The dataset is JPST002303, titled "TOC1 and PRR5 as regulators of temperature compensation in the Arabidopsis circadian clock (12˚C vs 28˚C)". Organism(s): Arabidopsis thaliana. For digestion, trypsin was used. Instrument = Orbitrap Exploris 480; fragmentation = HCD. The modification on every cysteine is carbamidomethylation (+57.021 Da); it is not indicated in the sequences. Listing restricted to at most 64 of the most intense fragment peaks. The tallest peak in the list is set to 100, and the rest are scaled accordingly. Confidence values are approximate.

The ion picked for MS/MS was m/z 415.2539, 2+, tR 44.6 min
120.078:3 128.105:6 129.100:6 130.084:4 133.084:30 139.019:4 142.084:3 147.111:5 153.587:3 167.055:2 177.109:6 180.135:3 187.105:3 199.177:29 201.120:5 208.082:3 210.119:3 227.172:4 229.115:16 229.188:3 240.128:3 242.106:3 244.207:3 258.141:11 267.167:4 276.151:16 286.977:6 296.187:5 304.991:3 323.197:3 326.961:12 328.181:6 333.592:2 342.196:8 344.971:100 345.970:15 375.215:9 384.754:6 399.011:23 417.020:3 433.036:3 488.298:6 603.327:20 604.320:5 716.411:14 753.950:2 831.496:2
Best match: LLDLVEK
Probability: 99%
PTMs: none; Mass error: -2.9 ppm; Matched intensity: 32%; Cleavages seen: 6 of 6
Peak annotations: 129.100 [y1-H2O], 130.084 [y1-NH3], 147.111 [y1], 199.177 [a2], 227.172 [b2], 258.141 [y2-H2O], 276.151 [y2], 328.181 [internal DLV], 342.196 [b3], 375.215 [y3], 488.298 [y4], 603.327 [y5], 716.411 [y6]